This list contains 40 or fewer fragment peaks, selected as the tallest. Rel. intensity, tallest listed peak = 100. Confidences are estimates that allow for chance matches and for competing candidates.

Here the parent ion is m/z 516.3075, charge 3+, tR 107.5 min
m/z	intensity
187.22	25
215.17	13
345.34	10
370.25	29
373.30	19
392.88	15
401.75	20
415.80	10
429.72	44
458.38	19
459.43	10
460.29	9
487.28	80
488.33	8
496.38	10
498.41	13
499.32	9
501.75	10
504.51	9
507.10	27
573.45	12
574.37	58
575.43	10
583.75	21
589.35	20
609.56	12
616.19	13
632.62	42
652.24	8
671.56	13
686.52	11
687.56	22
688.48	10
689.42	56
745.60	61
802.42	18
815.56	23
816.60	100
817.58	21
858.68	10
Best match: K[Label:13C(6)15N(2)]PTALIILDGFANR[Label:13C(6)15N(4)], strong, 90%
Chemical formula: C58[13C]12H117N13[15N]6O19
Monoisotopic mass: 1545.8998 Da
Cleavages seen: 5 of 13
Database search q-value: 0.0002
Source protein: 2,3-bisphosphoglycerate-independent phosphoglycerate mutase (gpmI, P64269)
Protein's organism: Staphylococcus aureus
Precursor neutral mass: 1545.901 Da
Order not shown by the fragments: K1-I6, G10-F11, A12-R14
Annotated peaks:
ion	m/z
y6++	345.34
y3	370.25
b7++	373.30
y7-H2O++	392.88
y7++	401.75
b8++	429.72
y8++	458.38
b9++	487.28
y5	574.37
y5 M+1	575.43
b11++	589.35
b6	632.62
y6	689.42
b7	745.60
y7	802.42
b8	858.68

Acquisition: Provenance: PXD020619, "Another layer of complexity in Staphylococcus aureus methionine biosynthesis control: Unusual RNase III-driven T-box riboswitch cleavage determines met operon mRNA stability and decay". The biological material was derived from Staphylococcus aureus subsp. aureus str. Newman. The enzyme used for digestion was trypsin. Fragmentation mode: CID. Fragments were measured at unit resolution, so match them within 0.5 m/z.